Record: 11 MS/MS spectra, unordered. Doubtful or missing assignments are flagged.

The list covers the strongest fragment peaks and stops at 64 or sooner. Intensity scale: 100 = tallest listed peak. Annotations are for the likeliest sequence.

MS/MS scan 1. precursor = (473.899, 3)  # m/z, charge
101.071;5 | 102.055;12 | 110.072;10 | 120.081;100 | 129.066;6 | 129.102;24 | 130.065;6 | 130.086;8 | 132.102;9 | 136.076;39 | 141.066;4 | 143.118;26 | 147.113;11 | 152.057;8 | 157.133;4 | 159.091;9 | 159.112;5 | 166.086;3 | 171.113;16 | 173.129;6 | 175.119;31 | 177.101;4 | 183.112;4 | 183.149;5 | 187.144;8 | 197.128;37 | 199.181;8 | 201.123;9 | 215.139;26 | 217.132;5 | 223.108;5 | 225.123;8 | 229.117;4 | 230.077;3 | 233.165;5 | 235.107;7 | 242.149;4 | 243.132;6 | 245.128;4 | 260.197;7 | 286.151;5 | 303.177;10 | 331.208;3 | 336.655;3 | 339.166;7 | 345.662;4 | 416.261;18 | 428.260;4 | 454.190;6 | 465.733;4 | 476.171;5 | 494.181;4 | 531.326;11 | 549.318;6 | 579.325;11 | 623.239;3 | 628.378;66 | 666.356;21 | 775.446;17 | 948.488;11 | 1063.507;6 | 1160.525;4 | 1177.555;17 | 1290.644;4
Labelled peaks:
  175.119 y1 +R
  303.177 y2 +Q
  416.261 y3 +L
  579.325 y4 +Y
  666.356 y5 +S
  1177.555 y9
  1290.644 y10 +L
  243.132 b2 +EL
  494.181 b4 +ND[+21.9819]
  286.151 y2-NH3
  1160.525 y9-NH3
  225.123 b2-H2O
  339.166 b3-H2O
  476.171 b4-H2O
  623.239 b5-H2O
  102.055 a1
  215.139 a2
  173.129 int(IS-CO)
  183.112 int(IS-H2O)
  201.123 int(IS)
  242.149 int(LQ)
  101.071 Q immonium
  120.081 F immonium
  136.076 Y immonium
Leading candidate: ELNDFISYLQR, carrying a sodium ion in place of a proton (+21.982 Da) at an undetermined site
Confidence: 0.90

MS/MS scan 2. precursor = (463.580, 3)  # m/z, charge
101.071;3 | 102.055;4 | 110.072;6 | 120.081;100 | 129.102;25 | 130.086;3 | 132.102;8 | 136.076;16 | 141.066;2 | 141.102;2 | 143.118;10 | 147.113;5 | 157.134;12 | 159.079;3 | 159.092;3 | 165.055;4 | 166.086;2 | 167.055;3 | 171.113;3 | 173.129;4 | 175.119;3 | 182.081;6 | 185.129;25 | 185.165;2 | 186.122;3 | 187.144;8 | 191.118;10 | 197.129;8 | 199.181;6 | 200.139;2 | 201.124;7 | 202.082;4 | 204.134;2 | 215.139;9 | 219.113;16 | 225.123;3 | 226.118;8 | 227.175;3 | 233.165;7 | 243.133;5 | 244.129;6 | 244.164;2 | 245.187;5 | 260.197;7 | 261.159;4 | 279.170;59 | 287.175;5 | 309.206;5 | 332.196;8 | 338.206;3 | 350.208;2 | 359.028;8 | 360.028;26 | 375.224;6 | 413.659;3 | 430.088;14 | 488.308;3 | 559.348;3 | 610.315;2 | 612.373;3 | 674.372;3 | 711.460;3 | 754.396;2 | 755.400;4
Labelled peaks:
  132.102 y1 +I
  260.197 y2 +K
  375.224 y3 +D
  488.308 y4 +L
  559.348 y5 +A
  674.372 y6 +D
  243.133 b2 +EL
  225.123 b2-H2O
  338.206 b3-H2O
  610.315 b6-H2O
  102.055 a1
  215.139 a2
Leading candidate: ELISNASDALDKI
Confidence: 0.90
Modifications: none

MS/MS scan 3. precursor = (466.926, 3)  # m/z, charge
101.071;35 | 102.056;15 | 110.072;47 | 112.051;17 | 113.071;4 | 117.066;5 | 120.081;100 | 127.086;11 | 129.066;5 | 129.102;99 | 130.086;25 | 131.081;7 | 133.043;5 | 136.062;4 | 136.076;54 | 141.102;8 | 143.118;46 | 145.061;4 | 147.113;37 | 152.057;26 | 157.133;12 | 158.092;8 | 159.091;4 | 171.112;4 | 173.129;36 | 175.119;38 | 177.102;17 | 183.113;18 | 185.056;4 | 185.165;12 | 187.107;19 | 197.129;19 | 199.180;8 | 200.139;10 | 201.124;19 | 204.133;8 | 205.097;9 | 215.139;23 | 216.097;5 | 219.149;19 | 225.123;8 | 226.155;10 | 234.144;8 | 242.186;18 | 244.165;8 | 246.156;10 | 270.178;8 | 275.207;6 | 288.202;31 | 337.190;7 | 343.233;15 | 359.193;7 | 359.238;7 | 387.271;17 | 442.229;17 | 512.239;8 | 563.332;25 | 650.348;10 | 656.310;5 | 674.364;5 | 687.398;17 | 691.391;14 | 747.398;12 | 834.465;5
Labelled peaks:
  147.113 y1 +K
  275.207 y2 +K
  650.348 y5 +PYD
  747.398 y6 +P
  270.178 b2 +[+57.0215]-VL
  442.229 b4 +DG
  130.086 y1-NH3
  187.107 y3-NH3^2
  129.102 a1
  242.186 a2
  136.076 Y immonium
Leading candidate: [+57.0215]-VLDGIPPPYDKK
Confidence: 0.40
Runners-up: something else [0.60]

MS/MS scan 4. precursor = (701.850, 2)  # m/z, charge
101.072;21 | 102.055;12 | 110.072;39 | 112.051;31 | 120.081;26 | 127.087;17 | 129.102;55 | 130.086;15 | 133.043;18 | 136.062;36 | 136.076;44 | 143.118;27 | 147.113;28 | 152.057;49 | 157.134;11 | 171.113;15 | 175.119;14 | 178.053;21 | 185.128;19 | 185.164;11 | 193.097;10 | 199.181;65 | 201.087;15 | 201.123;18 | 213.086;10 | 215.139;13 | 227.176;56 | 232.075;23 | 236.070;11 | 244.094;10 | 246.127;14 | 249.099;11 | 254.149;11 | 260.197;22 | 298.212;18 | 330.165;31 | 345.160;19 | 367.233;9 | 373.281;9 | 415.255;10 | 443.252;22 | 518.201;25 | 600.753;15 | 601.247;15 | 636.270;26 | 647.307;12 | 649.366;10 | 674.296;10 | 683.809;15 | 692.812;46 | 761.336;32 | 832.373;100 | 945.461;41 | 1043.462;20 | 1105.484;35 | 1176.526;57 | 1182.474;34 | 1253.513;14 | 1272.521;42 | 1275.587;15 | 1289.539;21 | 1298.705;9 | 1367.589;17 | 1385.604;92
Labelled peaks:
  236.070 y2 +C[+57.0215]G
  518.201 y5 +PGQ
  674.296 y6 +R
  761.336 y7 +S
  832.373 y8 +A
  945.461 y9 +I
  1105.484 y10 +C[+57.0215]
  1176.526 y11 +A
  227.176 b2 +LL
  298.212 b3 +A
  443.252 b8^2
  199.181 a2
  345.160 int(LAC[+57.0215])
  101.072 Q immonium
  133.043 C(cam) immonium
Leading candidate: LLAC[+57.0215]IASRPGQC[+57.0215]G
Confidence: 0.99
Modifications: carbamidomethylation on C4 and carbamidomethylation on C12

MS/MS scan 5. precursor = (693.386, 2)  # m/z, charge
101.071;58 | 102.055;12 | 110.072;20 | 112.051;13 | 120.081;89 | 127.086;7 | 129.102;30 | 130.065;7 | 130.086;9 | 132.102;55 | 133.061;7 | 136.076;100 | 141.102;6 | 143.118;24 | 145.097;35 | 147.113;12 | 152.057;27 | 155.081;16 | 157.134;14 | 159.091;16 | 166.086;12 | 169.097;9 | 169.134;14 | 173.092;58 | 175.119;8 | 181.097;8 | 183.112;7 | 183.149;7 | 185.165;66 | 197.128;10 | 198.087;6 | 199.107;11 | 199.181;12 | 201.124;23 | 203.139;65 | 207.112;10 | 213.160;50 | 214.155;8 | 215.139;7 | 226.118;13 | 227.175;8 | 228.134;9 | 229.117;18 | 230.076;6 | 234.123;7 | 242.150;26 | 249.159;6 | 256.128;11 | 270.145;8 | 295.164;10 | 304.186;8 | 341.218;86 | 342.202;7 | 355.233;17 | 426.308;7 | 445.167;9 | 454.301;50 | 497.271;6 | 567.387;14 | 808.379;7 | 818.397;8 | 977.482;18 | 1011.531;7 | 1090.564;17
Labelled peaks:
  132.102 y1 +L
  203.139 y2 +A
  304.186 y3 +T
  213.160 b2 +VL
  341.218 b3 +Q
  454.301 b4 +L
  567.387 b5 +I
  185.165 a2
  426.308 a4
  355.233 int(LQL)
  445.167 int(NDNT)
  101.071 Q immonium
Leading candidate: VLQLINDNTATAL
Confidence: 0.99
Modifications: none

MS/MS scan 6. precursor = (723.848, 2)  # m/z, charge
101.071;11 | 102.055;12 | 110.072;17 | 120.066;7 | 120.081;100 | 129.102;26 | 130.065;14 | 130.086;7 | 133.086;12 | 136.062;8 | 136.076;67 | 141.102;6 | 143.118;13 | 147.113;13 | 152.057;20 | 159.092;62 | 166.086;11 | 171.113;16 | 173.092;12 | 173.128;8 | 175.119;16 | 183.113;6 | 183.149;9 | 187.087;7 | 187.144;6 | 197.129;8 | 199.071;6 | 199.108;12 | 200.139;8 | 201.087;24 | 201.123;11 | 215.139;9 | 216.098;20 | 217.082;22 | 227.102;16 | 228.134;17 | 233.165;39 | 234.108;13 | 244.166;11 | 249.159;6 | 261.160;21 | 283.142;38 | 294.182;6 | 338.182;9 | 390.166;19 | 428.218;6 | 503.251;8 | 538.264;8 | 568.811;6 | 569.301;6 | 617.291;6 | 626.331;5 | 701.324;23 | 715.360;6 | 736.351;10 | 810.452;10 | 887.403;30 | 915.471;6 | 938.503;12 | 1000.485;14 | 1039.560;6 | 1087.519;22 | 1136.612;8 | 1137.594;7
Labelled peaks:
  120.066 y1 +T
  234.108 y2 +N
  736.351 y6
  201.087 b2 +AE
  428.218 b4 +LN
  102.055 y1-H2O
  216.098 y2-H2O
  217.082 y2-NH3
  173.092 a2
  390.166 int(PEY)
  503.251 int(PEYI)
  617.291 int(PEYIN)
  136.076 Y immonium
  159.092 W immonium
Leading candidate: AELNPWPEYINT
Confidence: 0.80
Runners-up: something else [0.20]

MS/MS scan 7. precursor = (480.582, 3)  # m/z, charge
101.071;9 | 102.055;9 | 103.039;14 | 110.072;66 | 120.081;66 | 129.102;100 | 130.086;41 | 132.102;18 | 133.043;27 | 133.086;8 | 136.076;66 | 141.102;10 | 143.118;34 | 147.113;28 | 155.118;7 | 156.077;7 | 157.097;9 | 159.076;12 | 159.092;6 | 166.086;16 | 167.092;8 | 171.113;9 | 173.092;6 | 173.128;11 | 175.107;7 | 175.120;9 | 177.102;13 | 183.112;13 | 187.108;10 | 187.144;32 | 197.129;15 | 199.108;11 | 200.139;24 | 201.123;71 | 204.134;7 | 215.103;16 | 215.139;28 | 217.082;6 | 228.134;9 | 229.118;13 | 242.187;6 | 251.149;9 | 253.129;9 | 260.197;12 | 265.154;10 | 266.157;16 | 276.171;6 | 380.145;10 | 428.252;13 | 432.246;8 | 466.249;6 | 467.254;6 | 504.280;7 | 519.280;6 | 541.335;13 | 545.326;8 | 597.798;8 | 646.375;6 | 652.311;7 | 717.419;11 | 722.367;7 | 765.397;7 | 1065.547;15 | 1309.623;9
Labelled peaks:
  132.102 y1 +I
  242.187 b2 +KL
  428.252 b4 +DA
  541.335 b5 +L
  1065.547 b9
  597.798 b10^2 +E
  228.134 y2-H2O
  229.118 y2-NH3
  102.055 E immonium
  110.072 H immonium
  133.043 C(cam) immonium
Leading candidate: KLDALC[+57.0215]NIHENI
Confidence: 0.90
Modifications: carbamidomethylation on C6

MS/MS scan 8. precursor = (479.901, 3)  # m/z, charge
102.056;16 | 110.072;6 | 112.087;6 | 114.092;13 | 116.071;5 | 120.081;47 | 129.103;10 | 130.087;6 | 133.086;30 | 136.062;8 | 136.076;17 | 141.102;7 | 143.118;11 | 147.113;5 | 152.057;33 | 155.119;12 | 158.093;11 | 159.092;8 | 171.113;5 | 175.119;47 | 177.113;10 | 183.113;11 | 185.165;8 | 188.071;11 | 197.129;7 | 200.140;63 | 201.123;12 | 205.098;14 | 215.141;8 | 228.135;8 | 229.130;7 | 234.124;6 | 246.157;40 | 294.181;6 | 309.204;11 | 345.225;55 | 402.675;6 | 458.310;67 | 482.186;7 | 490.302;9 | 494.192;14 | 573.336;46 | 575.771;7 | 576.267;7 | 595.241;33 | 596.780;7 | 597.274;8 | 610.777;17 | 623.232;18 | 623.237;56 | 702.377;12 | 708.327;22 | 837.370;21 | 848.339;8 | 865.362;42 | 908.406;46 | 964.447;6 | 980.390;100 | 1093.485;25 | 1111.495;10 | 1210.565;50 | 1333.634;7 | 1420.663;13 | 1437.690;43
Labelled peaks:
  175.119 y1 +R
  246.157 y2 +A
  345.225 y3 +V
  458.310 y4 +L
  573.336 y5 +D
  702.377 y6 +E
  1111.495 y9 +EE[+37.9469]I
  1210.565 y10 +V
  228.135 b2 +NI
  623.237 b5 +VEE[+37.9469]
  865.362 b7 +IE
  980.390 b8 +D
  1093.485 b9 +L
  158.093 y1-NH3
  229.130 y2-NH3
  964.447 y8-H2O
  596.780 y10-H2O^2
  597.274 y10-NH3^2
  848.339 b7-NH3
  200.140 a2
  595.241 a5
  837.370 a7
  1437.690 precursor
  143.118 int(VA-CO)
  171.113 int(VA)
  102.056 E immonium
  112.087 R-NH3 immonium
Leading candidate: NIVEEIEDLVAR + a calcium ion in place of two protons (+37.947 Da) (site open)
Confidence: 0.90

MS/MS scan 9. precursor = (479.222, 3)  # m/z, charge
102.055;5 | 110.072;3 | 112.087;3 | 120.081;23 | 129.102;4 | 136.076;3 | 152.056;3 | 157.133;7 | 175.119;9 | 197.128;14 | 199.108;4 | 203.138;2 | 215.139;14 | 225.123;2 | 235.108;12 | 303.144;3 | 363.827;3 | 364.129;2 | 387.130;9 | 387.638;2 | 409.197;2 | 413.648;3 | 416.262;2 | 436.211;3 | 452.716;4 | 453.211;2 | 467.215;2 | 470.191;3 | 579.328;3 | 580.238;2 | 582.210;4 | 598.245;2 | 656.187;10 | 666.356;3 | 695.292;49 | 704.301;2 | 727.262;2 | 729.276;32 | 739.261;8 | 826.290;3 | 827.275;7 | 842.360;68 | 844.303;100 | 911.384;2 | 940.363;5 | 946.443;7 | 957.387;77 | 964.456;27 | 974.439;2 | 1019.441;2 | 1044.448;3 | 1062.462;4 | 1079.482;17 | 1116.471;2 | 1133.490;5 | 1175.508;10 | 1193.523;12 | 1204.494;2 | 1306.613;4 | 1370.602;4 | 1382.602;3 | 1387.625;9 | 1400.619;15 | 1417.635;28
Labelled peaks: no ion series assigned
Leading candidate: no confident match

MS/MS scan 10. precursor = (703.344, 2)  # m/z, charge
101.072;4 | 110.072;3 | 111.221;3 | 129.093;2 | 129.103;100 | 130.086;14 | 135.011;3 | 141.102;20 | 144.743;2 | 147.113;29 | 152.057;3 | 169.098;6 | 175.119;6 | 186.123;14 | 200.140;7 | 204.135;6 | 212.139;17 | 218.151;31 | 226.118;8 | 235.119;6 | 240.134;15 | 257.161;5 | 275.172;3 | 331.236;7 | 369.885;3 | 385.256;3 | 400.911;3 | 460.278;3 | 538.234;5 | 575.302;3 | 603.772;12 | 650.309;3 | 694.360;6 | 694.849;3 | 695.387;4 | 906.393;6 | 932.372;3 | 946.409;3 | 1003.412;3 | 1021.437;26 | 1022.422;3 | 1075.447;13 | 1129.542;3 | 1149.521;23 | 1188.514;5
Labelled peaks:
  147.113 y1 +K
  218.151 y2 +A
  331.236 y3 +I
  460.278 y4 +E
  575.302 y5 +D
  906.393 y8 +DTD
  1021.437 y9 +D
  1149.521 y10 +K
  257.161 b2 +[+57.0215]-AK
  385.256 b3 +K
  946.409 b8
  1075.447 b9 +E
  538.234 b9^2
  1188.514 b10 +I
  129.103 y1-H2O
  130.086 y1-NH3
  200.140 y2-H2O
  1003.412 y9-H2O
  240.134 b2-NH3
  101.072 a1
Leading candidate: [+57.0215]-AKKDDTDDEIAK
Confidence: 0.70
Runners-up: something else [0.30]

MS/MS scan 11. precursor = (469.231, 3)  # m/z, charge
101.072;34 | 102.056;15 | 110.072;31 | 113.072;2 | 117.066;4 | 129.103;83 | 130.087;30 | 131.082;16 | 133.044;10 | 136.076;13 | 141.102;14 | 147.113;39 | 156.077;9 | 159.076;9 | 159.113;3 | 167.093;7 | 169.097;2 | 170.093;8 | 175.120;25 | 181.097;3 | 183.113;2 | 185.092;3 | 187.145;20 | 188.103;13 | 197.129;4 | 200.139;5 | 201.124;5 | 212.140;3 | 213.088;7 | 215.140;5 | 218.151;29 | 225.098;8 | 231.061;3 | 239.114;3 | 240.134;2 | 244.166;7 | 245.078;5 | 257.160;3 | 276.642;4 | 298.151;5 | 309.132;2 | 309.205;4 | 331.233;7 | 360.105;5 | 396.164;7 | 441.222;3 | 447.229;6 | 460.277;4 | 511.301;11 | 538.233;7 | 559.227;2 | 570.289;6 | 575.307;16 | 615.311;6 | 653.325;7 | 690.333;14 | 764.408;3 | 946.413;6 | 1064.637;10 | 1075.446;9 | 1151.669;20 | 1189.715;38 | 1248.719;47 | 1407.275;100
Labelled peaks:
  147.113 y1 +K
  218.151 y2 +A
  331.233 y3 +I
  460.277 y4 +E
  575.307 y5 +D
  690.333 y6 +D
  257.160 b2 +[+57.0215]-AK
  615.311 b5 +KDD
  946.413 b8 +TDD
  1075.446 b9 +E
  538.233 b9^2
  129.103 y1-H2O
  130.087 y1-NH3
  200.139 y2-H2O
  201.124 y2-NH3
  240.134 b2-NH3
  101.072 a1
  360.105 int(DDE)
  102.056 E immonium
Leading candidate: [+57.0215]-AKKDDTDDEIAK
Confidence: 0.60
Runners-up: AK[+57.0215]KDDTDDEIAK [0.05]; something else [0.35]
The peaks do not settle the modification site.

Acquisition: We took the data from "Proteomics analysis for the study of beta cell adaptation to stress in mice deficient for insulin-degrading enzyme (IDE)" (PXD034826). Organism of origin: Mus musculus. Protease: trypsin. Mass spectrometer: timsTOF. The peak lists were processed by MaxQuant, which moves fragments of known charge to their 1+ m/z.